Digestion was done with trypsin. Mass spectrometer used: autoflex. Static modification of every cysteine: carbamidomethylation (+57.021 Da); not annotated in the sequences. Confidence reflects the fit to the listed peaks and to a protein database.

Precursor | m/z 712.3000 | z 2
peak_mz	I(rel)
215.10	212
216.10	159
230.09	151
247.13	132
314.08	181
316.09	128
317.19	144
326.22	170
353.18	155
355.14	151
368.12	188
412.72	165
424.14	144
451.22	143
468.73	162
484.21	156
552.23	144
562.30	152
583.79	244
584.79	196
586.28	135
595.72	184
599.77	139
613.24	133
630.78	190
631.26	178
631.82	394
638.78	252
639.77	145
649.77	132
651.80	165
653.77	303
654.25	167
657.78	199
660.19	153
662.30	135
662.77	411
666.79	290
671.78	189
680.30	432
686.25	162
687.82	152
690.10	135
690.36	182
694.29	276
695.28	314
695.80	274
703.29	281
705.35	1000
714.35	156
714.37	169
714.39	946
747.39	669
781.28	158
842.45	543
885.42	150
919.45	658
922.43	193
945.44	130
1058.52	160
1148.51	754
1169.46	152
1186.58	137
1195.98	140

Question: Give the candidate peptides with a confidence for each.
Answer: M[Oxidation]QGGDGDGGALGHHV - confident, 99%

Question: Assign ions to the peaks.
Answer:
| m/z | ion |
|---|---|
| 562.30 | y5 |
| 690.36 | y7 |
| 747.39 | y8 |
| 919.45 | y10 |
| 1148.51 | y13 |
| 638.78 | y14++ |
| 1169.46 | b13 |
| 653.77 | b14++ |
| 451.22 | y10-H2O++ |
| 660.19 | b7-NH3 |
| 680.30 | precursor-CH4SO++ |
| 703.29 | precursor-H2O++ |

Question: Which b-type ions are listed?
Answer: b13 and b14.